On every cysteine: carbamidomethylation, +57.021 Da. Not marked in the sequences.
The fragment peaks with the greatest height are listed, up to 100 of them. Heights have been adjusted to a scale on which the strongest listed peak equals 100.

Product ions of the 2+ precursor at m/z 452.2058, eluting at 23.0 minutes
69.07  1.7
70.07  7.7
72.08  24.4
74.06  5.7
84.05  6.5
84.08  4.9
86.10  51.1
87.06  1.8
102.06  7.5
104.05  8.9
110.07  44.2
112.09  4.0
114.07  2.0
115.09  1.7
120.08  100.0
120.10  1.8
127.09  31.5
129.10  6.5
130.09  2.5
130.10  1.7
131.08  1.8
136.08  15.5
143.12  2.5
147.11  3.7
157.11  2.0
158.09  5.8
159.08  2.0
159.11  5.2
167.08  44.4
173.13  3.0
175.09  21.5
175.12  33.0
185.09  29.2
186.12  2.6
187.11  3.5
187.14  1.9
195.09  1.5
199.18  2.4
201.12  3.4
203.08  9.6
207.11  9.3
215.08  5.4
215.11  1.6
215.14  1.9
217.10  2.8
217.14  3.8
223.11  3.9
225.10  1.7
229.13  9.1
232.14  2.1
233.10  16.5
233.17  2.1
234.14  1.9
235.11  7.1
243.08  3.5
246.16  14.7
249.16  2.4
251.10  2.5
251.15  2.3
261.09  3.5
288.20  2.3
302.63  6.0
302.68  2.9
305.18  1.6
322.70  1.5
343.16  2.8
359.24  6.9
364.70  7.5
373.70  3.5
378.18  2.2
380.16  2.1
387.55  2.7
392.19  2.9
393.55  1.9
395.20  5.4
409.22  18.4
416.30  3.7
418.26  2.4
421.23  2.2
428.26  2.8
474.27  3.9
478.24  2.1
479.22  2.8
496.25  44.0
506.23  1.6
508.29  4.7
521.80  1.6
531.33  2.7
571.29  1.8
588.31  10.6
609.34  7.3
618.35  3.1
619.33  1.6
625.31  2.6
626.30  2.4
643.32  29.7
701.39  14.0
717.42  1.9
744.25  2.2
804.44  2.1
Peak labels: 175.12 (y1); 246.16 (y2); 409.22 (y3); 496.25 (y4); 643.32 (y5); 261.09 (b2); 157.11 (y1-H2O); 158.09 (y1-NH3); 229.13 (y2-NH3); 392.19 (y3-NH3); 478.24 (y4-H2O); 479.22 (y4-NH3); 625.31 (y5-H2O); 626.30 (y5-NH3); 243.08 (b2-H2O); 102.06 (a1); 233.10 (a2); 380.16 (a3); 84.05 (imm. E-H2O); 104.05 (imm. M); 112.09 (imm. R-NH3); 120.08 (imm. F); 136.08 (imm. Y)
Interpretation: EMFSYAR [0.99]
Mods: none; Elemental formula: C40H58N10O12S; Error: +1.6 ppm; Cleavages seen: 5 of 6; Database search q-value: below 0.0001; Organism: Echinococcus multilocularis; Precursor neutral mass: 902.397 Da
Further peaks fit a co-eluting peptide: VSVAELASK, charge 2, m/z 452.26; its peaks: 147.11 (y1); 187.11 (b2); 234.14 (y2); 305.18 (y3); 418.26 (y4); 618.35 (y6); 717.42 (y7); 804.44 (y8)

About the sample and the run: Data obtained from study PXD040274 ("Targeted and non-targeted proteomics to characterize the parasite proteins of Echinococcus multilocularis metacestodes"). Sampled organism(s): Echinococcus multilocularis. Experimental condition: material: metacestode vesicle tissue; method: nanoLC C18, Q Exactive, data-dependent label-free. The peptides result from digestion with trypsin. Note that fragmentation was by HCD.